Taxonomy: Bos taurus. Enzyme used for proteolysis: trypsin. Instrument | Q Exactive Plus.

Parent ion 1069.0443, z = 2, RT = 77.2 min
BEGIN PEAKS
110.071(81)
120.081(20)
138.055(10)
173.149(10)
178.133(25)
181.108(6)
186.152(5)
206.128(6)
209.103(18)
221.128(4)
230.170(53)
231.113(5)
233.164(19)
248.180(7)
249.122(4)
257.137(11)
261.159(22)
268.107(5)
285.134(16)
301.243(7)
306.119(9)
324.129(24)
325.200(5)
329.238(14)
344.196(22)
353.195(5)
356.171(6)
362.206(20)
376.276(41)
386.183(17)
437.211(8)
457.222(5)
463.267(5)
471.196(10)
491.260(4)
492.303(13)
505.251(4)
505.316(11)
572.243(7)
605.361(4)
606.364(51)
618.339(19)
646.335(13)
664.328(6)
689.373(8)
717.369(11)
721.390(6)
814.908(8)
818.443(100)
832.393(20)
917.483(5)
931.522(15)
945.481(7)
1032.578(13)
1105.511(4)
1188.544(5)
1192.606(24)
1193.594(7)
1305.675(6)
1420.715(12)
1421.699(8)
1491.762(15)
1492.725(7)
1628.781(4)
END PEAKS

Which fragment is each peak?
y(1)+ +K[+229.1629] 376.276; y(2)+ +E 505.316; y(3)+ +T 606.364; y(4)+ +D 721.390; y(5)+ +P 818.443; y(6)+ +L 931.522; y(7)+ +T 1032.578; y(8)+ +C[+57.0215] 1192.606; y(10)+ +DI 1420.715; y(11)+ +A 1491.762; y(12)++ +H 814.908; b(2)+ +LF 261.159; b(3)+ +T 362.206; b(5)+ +FH 646.335; b(6)+ +A 717.369; b(7)+ +D 832.393; b(8)+ +I 945.481; b(9)+ +C[+57.0215] 1105.511; b(3)-H2O+ 344.196; b(4)-H2O+ 491.260; b(10)-H2O+ 1188.544; a(2)+ 233.164; a(5)+ 618.339; a(6)+ 689.373; a(8)+ 917.483; int HA-CO 181.108; int HA 209.103; int FT-CO 221.128; int FT-H2O 231.113; int FT 249.122; int FH-CO 257.137; int FH 285.134; int HAD 324.129; int FHA 356.171; int TFH 386.183; int HADI 437.211; int FHAD 471.196; imm(H) 110.071; imm(F) 120.081; intact tag 230.170

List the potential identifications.
LFTFHADIC[+57.0215]TLPDTEK[+229.1629]
ID confidence: confident

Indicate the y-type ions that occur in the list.
y1, y2, y3, y4, y5, y6, y7, y8, y10, y11 and y12.

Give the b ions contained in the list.
b2, b3, b5, b6, b7, b8 and b9.